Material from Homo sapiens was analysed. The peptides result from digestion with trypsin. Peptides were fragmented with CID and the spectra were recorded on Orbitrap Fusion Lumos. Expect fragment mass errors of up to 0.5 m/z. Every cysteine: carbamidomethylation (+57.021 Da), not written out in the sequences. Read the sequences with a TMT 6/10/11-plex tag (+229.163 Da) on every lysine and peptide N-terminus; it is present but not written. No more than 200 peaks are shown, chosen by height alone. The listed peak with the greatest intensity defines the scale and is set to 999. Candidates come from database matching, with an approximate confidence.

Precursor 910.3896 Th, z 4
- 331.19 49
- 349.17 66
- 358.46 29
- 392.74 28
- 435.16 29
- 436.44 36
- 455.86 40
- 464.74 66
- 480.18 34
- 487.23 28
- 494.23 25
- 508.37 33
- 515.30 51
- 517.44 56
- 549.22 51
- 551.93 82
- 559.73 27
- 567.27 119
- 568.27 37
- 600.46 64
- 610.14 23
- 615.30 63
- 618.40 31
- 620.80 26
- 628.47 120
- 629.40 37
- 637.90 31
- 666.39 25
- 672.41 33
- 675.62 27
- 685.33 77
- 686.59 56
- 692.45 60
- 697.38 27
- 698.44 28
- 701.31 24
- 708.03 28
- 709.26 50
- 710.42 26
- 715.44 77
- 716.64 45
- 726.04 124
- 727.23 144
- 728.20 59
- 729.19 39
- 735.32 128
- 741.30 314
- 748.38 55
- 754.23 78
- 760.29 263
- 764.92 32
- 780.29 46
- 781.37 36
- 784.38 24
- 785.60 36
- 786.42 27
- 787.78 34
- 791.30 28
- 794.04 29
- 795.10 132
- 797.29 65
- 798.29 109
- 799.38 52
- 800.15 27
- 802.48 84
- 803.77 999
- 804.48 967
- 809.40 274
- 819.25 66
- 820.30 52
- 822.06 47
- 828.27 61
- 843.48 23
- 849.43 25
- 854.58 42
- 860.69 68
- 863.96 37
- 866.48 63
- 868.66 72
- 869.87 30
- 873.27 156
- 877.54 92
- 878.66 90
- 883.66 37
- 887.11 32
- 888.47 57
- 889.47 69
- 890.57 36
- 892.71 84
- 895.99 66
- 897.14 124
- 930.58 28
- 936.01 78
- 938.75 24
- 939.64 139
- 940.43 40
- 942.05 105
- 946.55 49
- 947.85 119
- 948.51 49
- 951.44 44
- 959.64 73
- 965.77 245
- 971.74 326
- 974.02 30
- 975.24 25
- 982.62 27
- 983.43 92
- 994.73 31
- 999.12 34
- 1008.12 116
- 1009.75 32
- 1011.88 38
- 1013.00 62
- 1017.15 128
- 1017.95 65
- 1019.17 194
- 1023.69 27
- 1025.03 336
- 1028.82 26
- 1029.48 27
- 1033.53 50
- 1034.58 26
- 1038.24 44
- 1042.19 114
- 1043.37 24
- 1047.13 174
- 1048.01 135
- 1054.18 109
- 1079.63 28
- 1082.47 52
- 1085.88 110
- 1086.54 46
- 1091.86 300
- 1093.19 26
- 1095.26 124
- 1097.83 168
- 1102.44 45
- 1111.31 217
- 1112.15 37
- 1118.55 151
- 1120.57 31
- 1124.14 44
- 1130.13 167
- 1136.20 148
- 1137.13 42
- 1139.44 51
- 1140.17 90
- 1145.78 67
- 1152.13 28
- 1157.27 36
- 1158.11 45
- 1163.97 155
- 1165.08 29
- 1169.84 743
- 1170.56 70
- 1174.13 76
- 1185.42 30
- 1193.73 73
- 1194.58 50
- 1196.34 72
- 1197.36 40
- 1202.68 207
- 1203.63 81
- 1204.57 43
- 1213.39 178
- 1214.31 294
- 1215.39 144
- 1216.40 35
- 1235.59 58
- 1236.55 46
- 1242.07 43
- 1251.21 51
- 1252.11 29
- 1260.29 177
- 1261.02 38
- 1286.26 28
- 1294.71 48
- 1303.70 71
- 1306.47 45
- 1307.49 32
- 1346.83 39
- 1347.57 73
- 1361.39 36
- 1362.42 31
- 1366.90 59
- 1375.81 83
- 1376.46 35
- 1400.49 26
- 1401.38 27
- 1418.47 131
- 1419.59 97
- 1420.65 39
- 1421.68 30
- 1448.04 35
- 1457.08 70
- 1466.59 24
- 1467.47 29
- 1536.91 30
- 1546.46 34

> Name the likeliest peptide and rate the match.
{"TPSLSSSGSSDGGTRPSSSQQGFGDDEACSMDTN": "99%"}

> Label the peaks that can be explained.
349.17: y(3)
480.18: y(4)
567.27: y(5)
727.23: y(6)
798.29: y(7)
1042.19: y(9)
1214.31: y(11)
1361.39: y(12)
1418.47: y(13)
1546.46: y(14)
1095.26: y(20)^2
1202.68: y(23)^2
1260.29: y(24)^2
1375.81: y(27)^2
515.30: b(3)
628.47: b(4)
715.44: b(5)
802.48: b(6)
889.47: b(7)
946.55: b(8)
1033.53: b(9)
1120.57: b(10)
1235.59: b(11)
726.04: b(14)^2
803.77: b(15)^2
939.64: b(18)^2
983.43: b(19)^2
1047.13: b(20)^2
1111.31: b(21)^2
1213.39: b(23)^2
568.27: y(5) iso1
629.40: b(4) iso1
728.20: y(6) iso1
799.38: y(7) iso1
890.57: b(7) iso1
1034.58: b(9) iso1
1043.37: y(9) iso1
1215.39: y(11) iso1
1236.55: b(11) iso1
1362.42: y(12) iso1
1419.59: y(13) iso1